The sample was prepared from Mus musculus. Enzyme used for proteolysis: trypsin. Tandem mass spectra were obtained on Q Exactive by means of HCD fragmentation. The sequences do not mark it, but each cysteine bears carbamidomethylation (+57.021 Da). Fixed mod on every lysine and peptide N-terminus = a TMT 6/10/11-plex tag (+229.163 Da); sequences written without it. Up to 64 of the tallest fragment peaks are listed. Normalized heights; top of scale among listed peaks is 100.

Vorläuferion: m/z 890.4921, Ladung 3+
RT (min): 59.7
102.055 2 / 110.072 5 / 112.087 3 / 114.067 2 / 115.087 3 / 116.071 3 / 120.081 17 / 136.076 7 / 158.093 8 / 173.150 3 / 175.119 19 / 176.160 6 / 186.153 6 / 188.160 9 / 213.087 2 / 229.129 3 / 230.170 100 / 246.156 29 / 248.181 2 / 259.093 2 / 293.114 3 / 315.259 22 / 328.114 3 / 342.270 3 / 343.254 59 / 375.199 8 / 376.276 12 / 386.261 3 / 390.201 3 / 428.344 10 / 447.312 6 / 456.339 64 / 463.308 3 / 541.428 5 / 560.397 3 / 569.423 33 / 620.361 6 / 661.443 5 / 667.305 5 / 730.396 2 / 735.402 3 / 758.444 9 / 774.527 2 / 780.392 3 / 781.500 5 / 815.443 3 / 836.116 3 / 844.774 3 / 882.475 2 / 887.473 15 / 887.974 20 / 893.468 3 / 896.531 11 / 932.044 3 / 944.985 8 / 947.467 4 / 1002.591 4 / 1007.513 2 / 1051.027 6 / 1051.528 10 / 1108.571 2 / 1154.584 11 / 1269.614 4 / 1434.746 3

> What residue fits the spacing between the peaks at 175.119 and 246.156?
Observed 71.037, residue mass 71.037, matched to alanine (A).

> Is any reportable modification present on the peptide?
No, none.

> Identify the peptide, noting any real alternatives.
#1 LLLPDDFKDFNLLYEEAR (prob. 99%)

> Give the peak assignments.
175.119 y1, 246.156 y2, 375.199 y3, 667.305 y5, 780.392 y6, 893.468 y7, 1007.513 y8, 1154.584 y9, 1269.614 y10, 887.473 y12^2, 944.985 y13^2, 1051.027 y15^2, 343.254 b1, 456.339 b2, 569.423 b3, 781.500 b5, 896.531 b6, 758.444 b9^2, 158.093 y1-NH3, 229.129 y2-NH3, 315.259 a1, 428.344 a2, 541.428 a3, 213.087 internal PD, 259.093 internal EE, 293.114 internal YE, 328.114 internal PDD, 620.361 internal DFK, 947.467 internal PDDFKD, 102.055 imm(E), 112.087 imm(R-NH3), 120.081 imm(F), 136.076 imm(Y), 230.170 cleaved tag, 887.974 y12^2 13C, 1051.528 y15^2 13C

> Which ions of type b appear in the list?
b1, b2, b3, b5, b6 and b9.